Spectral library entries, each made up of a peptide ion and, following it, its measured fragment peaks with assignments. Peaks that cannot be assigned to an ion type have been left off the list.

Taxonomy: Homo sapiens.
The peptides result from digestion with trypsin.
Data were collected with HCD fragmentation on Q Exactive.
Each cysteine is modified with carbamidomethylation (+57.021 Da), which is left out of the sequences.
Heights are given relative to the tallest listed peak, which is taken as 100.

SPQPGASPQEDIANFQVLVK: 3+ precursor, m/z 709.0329
120.080=16% [imm F]|129.102=13% [y1-H2O]|
130.086=20% [y1-NH3]|147.112=37% [y1]|
157.097=17% [a2]|185.092=23% [b2]|
186.087=10% [internal-AN]|198.124=8% [internal-PQ-CO]|
213.160=8% [internal-VL]|226.118=57% [internal-PQ]|
227.065=12% [internal-ED-H2O]|228.134=9% [internal-QV]|
234.124=9% [internal-NF-CO]|245.076=14% [internal-ED]|
246.181=31% [y2]|262.119=8% [internal-NF]|
276.133=19% [internal-FQ]|295.140=26% [b3-H2O]|
313.150=53% [b3]|333.154=9% [internal-ANF]|
341.218=11% [internal-QVL]|355.162=20% [internal-PQE]|
359.264=37% [y3]|375.204=21% [internal-FQV]|
390.176=21% [internal-NFQ]|458.335=30% [y4]|
470.187=56% [internal-PQED]|489.245=17% [internal-NFQV]|
521.232=9% [b6-NH3]|538.262=36% [b6]|
586.394=21% [y5]|607.283=17% [b7-H2O]|
608.269=28% [b7-NH3]|625.293=37% [b7]|
733.454=33% [y6]|847.500=53% [y7]|
850.405=15% [b9]|901.510=9% [y8-NH3]|
918.540=100% [y8]|1031.629=10% [y9]|
1094.476=32% [b11]|1146.646=14% [y10]|
1275.687=14% [y11]
Match probability: 99%

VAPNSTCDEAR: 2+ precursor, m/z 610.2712
143.118=24% [a2]|158.092=7% [y1-NH3]|
171.112=13% [b2]|175.119=24% [y1]|
184.107=13% [internal-PN-CO]|189.087=5% [internal-ST]|
202.081=7% [internal-NS]|212.103=53% [internal-PN]|
246.155=30% [y2]|281.125=5% [internal-PNS-H2O]|
299.134=14% [internal-PNS]|375.198=20% [y3]|
490.224=16% [y4]|516.211=18% [y9-H2O++]|
516.708=40% [y9-NH3++]|525.219=90% [y9++]|
650.251=33% [y5]|751.298=37% [y6]|
838.333=100% [y7]|934.363=8% [y8-H2O]|
935.354=22% [y8-NH3]|952.377=85% [y8]|
1049.428=44% [y9]
Match probability: 99%